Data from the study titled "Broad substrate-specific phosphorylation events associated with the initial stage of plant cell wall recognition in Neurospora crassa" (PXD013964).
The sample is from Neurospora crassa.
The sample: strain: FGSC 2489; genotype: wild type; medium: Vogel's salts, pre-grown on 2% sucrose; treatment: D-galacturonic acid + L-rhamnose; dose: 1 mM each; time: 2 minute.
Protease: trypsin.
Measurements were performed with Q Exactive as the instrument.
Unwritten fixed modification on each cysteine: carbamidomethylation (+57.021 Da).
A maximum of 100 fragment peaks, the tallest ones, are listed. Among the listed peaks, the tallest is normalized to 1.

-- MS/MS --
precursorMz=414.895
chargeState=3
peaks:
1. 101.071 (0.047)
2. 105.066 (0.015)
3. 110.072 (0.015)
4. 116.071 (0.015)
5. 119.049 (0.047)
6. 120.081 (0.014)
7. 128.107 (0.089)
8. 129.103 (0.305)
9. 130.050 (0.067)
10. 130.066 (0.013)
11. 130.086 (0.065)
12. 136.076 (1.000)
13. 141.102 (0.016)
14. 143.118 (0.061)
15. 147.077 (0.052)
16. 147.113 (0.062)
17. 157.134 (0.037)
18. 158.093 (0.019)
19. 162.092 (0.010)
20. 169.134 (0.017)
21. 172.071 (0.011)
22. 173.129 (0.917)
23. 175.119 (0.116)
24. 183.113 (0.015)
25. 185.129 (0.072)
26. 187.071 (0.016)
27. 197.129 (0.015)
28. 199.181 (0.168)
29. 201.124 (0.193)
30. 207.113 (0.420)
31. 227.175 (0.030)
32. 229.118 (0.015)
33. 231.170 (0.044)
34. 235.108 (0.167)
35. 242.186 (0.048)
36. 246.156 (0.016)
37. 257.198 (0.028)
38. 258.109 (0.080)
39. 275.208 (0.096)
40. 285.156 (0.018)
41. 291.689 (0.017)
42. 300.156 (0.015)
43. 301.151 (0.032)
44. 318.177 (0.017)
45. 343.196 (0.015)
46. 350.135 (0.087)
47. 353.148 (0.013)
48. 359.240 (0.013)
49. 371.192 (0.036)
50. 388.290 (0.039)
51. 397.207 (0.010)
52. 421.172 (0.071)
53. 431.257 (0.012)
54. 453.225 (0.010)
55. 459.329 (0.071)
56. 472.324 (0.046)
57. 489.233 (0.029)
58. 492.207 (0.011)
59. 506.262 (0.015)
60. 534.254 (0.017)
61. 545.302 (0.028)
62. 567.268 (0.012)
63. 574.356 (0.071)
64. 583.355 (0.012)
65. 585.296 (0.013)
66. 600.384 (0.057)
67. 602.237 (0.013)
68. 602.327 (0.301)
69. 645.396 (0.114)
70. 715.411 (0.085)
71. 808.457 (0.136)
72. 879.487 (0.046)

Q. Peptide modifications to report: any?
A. None to report.

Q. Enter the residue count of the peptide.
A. 11 amino acid residues.

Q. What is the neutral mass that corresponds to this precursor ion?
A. 1241.663 Da, which is the difference m/z − 1.00728 multiplied by 3.

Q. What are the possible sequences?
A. SIYAYADALKK - 0.99

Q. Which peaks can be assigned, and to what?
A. 147.113 y1, 275.208 y2, 388.290 y3, 459.329 y4, 574.356 y5, 645.396 y6, 808.457 y7, 879.487 y8, 201.124 b2, 129.103 y1-H2O, 130.086 y1-NH3, 257.198 y2-H2O, 183.113 b2-H2O, 173.129 a2, 157.134 internal-AL-CO, 185.129 internal-AL, 187.071 internal-AD, 207.113 internal-YA-CO, 235.108 internal-YA, 242.186 internal-LK, 258.109 internal-ADA, 300.156 internal-DAL, 350.135 internal-YAD, 371.192 internal-ADAL, 421.172 internal-AYAD, 136.076 Imm-Y

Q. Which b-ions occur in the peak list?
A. b2.

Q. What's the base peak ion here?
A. m/z 136.076 represents Imm-Y, namely the immonium ion of tyrosine.

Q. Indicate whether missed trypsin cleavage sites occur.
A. It contains 1, located after K10.